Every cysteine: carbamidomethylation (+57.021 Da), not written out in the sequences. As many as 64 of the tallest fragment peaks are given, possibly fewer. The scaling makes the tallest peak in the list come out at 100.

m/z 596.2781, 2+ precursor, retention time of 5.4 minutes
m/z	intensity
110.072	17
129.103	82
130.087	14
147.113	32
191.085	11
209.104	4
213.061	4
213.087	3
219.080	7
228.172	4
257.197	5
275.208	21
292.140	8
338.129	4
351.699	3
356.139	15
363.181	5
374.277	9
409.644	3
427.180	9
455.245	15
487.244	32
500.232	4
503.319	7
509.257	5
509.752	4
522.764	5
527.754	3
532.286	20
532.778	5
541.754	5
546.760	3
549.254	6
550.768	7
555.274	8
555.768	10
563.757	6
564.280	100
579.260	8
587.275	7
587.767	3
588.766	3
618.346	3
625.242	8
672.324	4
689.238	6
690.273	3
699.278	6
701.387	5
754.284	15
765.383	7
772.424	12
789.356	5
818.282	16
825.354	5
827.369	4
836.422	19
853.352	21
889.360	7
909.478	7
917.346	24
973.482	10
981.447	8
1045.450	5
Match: M(ox)AHAM(ox)DEVKK
How sure: secure
Not ruled out: -
Modified residues: oxidation on M1 and oxidation on M5 | Formula: C48H82N14O17S2 | Error: -0.6 ppm | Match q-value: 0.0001 | Protein match: KH domain-containing, RNA-binding, signal transduction-associated protein 1 (khdrbs1a, Q6NW56) | Residues: 157-166 | Protein's organism: Danio rerio
Matched peaks:
110.072	17	H immonium
129.103	82	y1-H2O
130.087	14	y1-NH3
147.113	32	y1
191.085	11	a2
209.104	4	unknown
213.061	4	unknown
213.087	3	unknown
219.080	7	b2
228.172	4	unknown
257.197	5	y2-H2O
275.208	21	y2
292.140	8	b3-CH4SO
338.129	4	b3-H2O
351.699	3	unknown
356.139	15	b3
363.181	5	b4-CH4SO
374.277	9	y3
409.644	3	b7++
427.180	9	b4
455.245	15	y8-CH4SO++
487.244	32	y8++
500.232	4	unknown
503.319	7	y4
509.257	5	unknown
509.752	4	unknown
522.764	5	y9++
527.754	3	unknown
532.286	20	unknown
532.778	5	unknown
541.754	5	unknown
546.760	3	unknown
549.254	6	unknown
550.768	7	unknown
555.274	8	unknown
555.768	10	unknown
563.757	6	unknown
564.280	100	precursor-CH4SO++
579.260	8	unknown
587.275	7	precursor-H2O++
587.767	3	precursor-NH3++
588.766	3	unknown
618.346	3	y5
625.242	8	b6-CH4SO
672.324	4	unknown
689.238	6	b6
690.273	3	unknown
699.278	6	unknown
701.387	5	y6-CH4SO
754.284	15	b7-CH4SO
765.383	7	y6
772.424	12	y7-CH4SO
789.356	5	unknown
818.282	16	b7
825.354	5	unknown
827.369	4	unknown
836.422	19	y7
853.352	21	b8-CH4SO
889.360	7	a8
909.478	7	y8-CH4SO
917.346	24	b8
973.482	10	y8
981.447	8	b9-CH4SO
1045.450	5	b9

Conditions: The sample material stems from Danio rerio. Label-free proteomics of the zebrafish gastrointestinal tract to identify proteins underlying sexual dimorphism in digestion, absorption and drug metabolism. Conditions of this sample: material: gastrointestinal tract. The digestion used trypsin. Mass spectrometer: Q Exactive HF. Fragmentation method: HCD.